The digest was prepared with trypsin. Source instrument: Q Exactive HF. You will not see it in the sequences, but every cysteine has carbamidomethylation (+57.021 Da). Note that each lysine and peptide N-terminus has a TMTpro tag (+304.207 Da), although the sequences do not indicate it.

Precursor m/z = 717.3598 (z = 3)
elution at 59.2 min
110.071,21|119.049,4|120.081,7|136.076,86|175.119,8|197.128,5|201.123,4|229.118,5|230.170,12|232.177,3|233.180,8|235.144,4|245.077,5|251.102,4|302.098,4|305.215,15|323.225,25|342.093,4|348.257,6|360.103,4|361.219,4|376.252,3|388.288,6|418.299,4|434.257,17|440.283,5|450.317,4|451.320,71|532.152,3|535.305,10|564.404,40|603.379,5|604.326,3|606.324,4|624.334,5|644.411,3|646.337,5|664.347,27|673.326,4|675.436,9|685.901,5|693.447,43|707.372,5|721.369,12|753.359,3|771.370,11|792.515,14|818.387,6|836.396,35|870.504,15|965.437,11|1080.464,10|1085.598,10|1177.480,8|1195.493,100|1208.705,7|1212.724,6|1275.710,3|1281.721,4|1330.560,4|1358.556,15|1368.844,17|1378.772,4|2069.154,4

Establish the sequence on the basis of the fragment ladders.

The neutral mass is 2149.058 Da for the 3+ precursor at m/z 717.3598.

The y-ion series, read from the C-terminus, with a start of 19.018 (water plus a proton):
y1 451.320: +432.302 = K(+304.21)
y2 564.404: +113.084 = L/I
y3 693.447: +129.043 = E
y4 792.515: +99.068 = V
Last y ion to MH+: 1357.55 = a stretch that the mass alone does not identify

For the b series, read from the N-terminus and start from a proton (1.007):
b1 434.257: +433.250 = E with the terminal +304.21
b2 535.305: +101.048 = T
b3 664.347: +129.042 = E
b4 721.369: +57.022 = G
b5 836.396: +115.027 = D
b6 965.437: +129.041 = E
b7 1080.464: +115.027 = D
b8 1195.493: +115.029 = D
b9 1358.556: +163.063 = Y

The peptide ETEGDEDDYVEIK is the match, with a theoretical mass of 2149.056 Da. The steps do not tell L from I, so the letters chosen there are not shown by the ladders.

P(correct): 99%
Annotation:
mz,ion
136.076,imm(Y)
201.123,int VE-28
229.118,int VE
245.077,int DE
302.098,int EGD
305.215,intact tag
342.093,int DED-18
360.103,int DED
434.257,b1
451.320,y1
535.305,b2
564.404,y2
646.337,b3-18
664.347,b3
675.436,y3-18
693.447,y3
721.369,b4
792.515,y4
818.387,b5-18
836.396,b5
965.437,b6
1080.464,b7
1177.480,b8-18
1195.493,b8
1330.560,a9
1358.556,b9